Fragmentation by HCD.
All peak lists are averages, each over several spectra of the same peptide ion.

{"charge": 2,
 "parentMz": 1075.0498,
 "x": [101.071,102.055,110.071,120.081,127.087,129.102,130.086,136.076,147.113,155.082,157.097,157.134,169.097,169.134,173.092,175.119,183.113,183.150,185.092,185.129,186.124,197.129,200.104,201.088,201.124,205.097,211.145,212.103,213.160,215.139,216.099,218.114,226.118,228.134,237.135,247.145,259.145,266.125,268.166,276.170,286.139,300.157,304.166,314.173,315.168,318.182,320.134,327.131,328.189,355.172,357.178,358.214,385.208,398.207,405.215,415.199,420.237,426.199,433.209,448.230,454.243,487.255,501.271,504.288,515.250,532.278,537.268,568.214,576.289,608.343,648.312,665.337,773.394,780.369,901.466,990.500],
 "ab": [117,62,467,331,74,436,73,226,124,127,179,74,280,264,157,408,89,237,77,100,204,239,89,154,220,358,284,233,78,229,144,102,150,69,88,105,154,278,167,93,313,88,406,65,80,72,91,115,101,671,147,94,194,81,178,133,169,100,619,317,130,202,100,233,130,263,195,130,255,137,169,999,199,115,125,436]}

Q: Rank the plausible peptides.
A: FGVEVIAETNVPLDPNVHQA
Estimated confidence: 0.99

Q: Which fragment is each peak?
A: y2 at 218.114, y3 at 355.172, y4 at 454.243, y6 at 665.337, y7 at 780.369, y9 at 990.500, b2 at 205.097, b3 at 304.166, b4 at 433.209, b5 at 532.278, y2-H2O at 200.104, y2-NH3 at 201.088, y6-NH3 at 648.312, b4-H2O at 415.199, a3 at 276.170, a4 at 405.215, a5 at 504.288, internal GVE at 286.139, internal IAE at 314.173, internal TNV at 315.168, internal DPN at 327.131, internal VEV at 328.189, internal GVEV at 385.208, internal DPNV at 426.199, internal PNVH at 448.230, internal PLDPN at 537.268, internal PNVHQ at 576.289, imm. Q at 101.071, imm. E at 102.055, imm. H at 110.071, imm. F at 120.081